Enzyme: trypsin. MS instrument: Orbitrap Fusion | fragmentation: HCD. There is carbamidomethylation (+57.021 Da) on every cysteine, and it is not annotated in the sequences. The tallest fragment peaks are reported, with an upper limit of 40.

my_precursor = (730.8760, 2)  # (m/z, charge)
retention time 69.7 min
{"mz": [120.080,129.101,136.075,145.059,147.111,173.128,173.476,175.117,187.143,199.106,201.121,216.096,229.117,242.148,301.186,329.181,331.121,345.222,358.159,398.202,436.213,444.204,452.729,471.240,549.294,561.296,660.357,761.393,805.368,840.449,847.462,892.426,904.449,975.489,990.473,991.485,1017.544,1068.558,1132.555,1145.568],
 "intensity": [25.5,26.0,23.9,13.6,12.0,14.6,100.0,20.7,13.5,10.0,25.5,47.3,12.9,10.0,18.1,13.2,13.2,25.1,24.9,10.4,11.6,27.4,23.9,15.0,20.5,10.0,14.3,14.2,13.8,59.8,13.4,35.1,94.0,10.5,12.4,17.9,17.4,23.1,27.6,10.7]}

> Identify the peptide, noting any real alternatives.
SGAIDLPM(+15.99)VTDGIR - near certain, 99%

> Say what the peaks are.
904.449 [y8+]; 840.449 [y8-CH4SO+]; 216.096 [b3+]; 1132.555 [y10+]; 444.204 [b5+]; 345.222 [y3+]; 452.729 [y8++]; 1068.558 [y10-CH4SO+]; 175.117 [y1+]; 301.186 [a4+]; 1017.544 [y9+]; 660.357 [y6+]; 145.059 [b2+]; 329.181 [b4+]; 561.296 [y5+]; 242.148 [internal-GAI]
Probable second peptide in the scan: DIELVMSQANVSR, charge 2, m/z 731.37; its peaks: 229.117 [b2+]; 358.159 [b3+]; 471.240 [b4+]; 892.426 [y8+]; 991.485 [y9+]